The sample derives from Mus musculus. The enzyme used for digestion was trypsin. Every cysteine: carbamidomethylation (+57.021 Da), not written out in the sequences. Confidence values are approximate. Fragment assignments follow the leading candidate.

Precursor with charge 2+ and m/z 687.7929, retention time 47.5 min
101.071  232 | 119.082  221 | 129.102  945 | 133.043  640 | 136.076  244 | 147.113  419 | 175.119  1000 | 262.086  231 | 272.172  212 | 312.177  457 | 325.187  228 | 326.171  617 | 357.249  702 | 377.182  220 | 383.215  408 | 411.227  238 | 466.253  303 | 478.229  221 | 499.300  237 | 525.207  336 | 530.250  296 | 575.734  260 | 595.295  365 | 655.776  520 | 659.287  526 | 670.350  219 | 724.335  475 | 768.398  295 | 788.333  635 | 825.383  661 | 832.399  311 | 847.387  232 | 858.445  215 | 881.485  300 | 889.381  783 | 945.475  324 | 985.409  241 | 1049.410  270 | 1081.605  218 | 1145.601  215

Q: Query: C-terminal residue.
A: Arginine, written R.

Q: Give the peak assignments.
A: {"101.07": "Q immonium", "133.04": "C(cam) immonium", "175.12": "y1", "312.18": "y2", "326.17": "b3", "383.22": "y3", "466.25": "y4-CH4SO", "525.21": "y8 2+", "530.25": "y4", "575.73": "y9 2+", "595.30": "y5-CH4SO", "659.29": "y5", "724.34": "y6-CH4SO", "788.33": "y6", "825.38": "y7-CH4SO", "889.38": "y7", "985.41": "y8-CH4SO", "1049.41": "y8"}

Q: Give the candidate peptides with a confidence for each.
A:
- [Gln->pyro-Glu]-QLTCTEEM[Oxidation]AHR - confident
Likely also present: KTTVLAM[Oxidation]DQVPR (2+, m/z 687.87): y2 272.17, y4 499.30, y7 832.40, y8 945.48, y10 1145.60